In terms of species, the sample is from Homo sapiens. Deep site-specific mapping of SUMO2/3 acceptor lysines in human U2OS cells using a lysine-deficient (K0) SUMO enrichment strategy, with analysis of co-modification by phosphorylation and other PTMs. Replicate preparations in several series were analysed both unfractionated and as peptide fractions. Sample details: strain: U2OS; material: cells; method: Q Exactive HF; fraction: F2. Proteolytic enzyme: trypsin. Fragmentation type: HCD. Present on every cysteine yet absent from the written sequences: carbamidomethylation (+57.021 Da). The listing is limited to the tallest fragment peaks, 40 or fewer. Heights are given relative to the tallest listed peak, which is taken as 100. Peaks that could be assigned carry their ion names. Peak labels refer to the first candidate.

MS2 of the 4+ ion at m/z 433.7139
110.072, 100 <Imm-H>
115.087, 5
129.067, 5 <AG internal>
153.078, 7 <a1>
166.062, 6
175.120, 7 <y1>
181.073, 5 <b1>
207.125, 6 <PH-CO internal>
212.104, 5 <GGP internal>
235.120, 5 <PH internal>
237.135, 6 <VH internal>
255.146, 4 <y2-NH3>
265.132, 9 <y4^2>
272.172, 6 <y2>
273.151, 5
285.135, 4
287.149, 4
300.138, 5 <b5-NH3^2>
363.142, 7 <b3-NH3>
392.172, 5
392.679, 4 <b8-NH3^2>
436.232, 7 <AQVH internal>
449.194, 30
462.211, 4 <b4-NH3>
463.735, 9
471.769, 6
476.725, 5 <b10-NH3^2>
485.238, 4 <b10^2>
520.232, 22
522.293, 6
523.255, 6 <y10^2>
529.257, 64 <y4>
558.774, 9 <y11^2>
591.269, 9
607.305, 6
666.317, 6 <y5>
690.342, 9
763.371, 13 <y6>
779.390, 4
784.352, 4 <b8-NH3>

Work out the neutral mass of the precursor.
1730.826 Da, where the mass equals 4 times (m/z − 1.00728).

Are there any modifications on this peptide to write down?
Yes. What should be reported: carbamylation on the N-terminus.

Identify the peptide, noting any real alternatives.
1. [+43.0058]-HAQVHAGGPAPHPCPR, almost certain